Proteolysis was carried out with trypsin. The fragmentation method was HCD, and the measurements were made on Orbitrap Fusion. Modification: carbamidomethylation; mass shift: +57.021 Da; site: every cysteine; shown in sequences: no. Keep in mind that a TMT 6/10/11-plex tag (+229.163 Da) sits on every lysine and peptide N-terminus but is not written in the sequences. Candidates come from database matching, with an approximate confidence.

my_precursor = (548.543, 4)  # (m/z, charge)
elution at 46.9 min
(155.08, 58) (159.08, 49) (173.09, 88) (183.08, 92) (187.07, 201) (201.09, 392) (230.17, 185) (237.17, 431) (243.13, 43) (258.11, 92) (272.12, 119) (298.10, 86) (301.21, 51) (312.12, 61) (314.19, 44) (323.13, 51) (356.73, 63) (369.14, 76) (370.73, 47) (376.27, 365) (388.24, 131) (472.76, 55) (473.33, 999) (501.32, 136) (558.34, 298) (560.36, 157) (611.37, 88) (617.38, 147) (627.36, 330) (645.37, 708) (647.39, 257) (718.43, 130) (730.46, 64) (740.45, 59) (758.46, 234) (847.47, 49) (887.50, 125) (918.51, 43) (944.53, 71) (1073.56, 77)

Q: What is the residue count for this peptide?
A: It has 18 residues.

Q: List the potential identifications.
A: ASLGSLEGEAEAEASSPK (99%)

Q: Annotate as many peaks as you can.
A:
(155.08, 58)[unassigned] (159.08, 49)[internal AS] (173.09, 88)[internal EA-CO] (183.08, 92)[internal EA-H2O] (187.07, 201)[internal EG] (201.09, 392)[internal EA] (230.17, 185)[whole tag] (237.17, 431)[y2^2] (243.13, 43)[internal LE] (258.11, 92)[internal GEA] (272.12, 119)[internal AEA] (298.10, 86)[unassigned] (301.21, 51)[b1] (312.12, 61)[unassigned] (314.19, 44)[unassigned] (323.13, 51)[unassigned] (356.73, 63)[unassigned] (369.14, 76)[unassigned] (370.73, 47)[unassigned] (376.27, 365)[y1] (388.24, 131)[b2] (472.76, 55)[unassigned] (473.33, 999)[y2] (501.32, 136)[b3] (558.34, 298)[b4] (560.36, 157)[y3] (611.37, 88)[unassigned] (617.38, 147)[a5] (627.36, 330)[b5-H2O] (645.37, 708)[b5] (647.39, 257)[y4] (718.43, 130)[y5] (730.46, 64)[a6] (740.45, 59)[b6-H2O] (758.46, 234)[b6] (847.47, 49)[y6] (887.50, 125)[b7] (918.51, 43)[y7] (944.53, 71)[b8] (1073.56, 77)[b9]

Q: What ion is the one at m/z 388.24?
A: Assignment for m/z 388.24: b2, i.e. the first 2 residues (AS), charge 1+.

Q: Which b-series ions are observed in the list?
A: b1, b2, b3, b4, b5, b6, b7, b8 and b9.

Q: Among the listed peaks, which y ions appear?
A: y1, y2, y3, y4, y5, y6 and y7.